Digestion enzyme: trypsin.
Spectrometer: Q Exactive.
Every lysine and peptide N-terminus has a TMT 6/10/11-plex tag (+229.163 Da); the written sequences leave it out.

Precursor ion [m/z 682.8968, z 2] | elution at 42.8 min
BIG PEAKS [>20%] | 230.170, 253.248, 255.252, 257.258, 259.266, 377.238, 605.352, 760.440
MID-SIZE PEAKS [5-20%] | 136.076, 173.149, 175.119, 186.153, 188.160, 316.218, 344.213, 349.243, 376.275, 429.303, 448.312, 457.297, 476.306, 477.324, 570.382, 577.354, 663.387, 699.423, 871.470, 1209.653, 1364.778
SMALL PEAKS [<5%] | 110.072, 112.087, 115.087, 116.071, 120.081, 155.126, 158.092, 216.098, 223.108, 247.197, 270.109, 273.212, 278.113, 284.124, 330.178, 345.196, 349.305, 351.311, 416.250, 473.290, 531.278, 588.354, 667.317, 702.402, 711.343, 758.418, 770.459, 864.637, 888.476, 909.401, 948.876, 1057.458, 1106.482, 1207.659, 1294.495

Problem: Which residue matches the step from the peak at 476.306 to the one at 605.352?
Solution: Subtraction gives 129.046, which matches the residue mass of glutamate (E) (129.043).

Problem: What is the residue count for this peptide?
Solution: 8 residues.

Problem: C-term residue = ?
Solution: It is lysine (K).

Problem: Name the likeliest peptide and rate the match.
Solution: FVEPGETK (99%)

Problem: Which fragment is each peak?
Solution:
376.275,y_1
477.324,y_2
663.387,y_4
760.440,y_5
377.238,b_1
476.306,b_2
605.352,b_3
702.402,b_4
588.354,y_3-H2O
871.470,y_6-H2O
349.243,a_1
448.312,a_2
577.354,a_3
1364.778,prec
284.124,int. EPG
120.081,immonium F
230.170,intact tag

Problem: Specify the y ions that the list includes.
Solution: y1, y2, y4 and y5.

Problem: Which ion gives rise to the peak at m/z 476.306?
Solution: What appears at m/z 476.306 is b_2, namely the first 2 residues (FV), charge 1+.

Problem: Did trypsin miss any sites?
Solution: No site was missed.

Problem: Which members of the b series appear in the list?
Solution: b1, b2, b3 and b4.